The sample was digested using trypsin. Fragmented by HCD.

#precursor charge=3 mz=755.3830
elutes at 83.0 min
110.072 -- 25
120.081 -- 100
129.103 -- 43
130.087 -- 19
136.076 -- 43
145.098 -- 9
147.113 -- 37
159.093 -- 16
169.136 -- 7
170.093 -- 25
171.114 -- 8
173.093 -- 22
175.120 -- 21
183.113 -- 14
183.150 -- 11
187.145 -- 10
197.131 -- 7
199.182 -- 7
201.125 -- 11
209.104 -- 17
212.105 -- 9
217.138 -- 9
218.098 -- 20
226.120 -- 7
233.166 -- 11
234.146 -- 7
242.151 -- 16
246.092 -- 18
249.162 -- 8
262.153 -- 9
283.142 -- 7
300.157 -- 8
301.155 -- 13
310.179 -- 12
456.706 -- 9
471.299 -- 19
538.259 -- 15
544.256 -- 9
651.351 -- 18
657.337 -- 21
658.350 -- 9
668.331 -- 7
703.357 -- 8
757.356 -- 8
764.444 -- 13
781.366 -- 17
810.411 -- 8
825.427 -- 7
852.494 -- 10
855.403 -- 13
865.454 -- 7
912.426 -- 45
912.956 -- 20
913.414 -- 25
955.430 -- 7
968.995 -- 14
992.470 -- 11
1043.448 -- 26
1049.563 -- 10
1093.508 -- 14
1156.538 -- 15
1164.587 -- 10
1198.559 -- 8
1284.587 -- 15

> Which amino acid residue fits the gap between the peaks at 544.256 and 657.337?
Gap 113.081: leucine or isoleucine (L/I), residue mass 113.084.

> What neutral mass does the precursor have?
That works out to 2263.127 Da: (m/z − 1.00728) × 3.

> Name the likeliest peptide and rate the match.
{"NPFGQIPAFQDGDLLLFESR": 0.98}

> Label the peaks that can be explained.
175.120 y1, 262.153 y2, 538.259 y4, 651.351 y5, 764.444 y6, 1049.563 y9, 1164.587 y10, 212.105 b2, 544.256 b5, 657.337 b6, 825.427 b8, 1198.559 b11-NH3, 120.081 imm. F

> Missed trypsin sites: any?
None present.

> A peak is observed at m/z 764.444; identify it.
At m/z 764.444: y6, corresponding to the last 6 residues (LLFESR), charge 1+.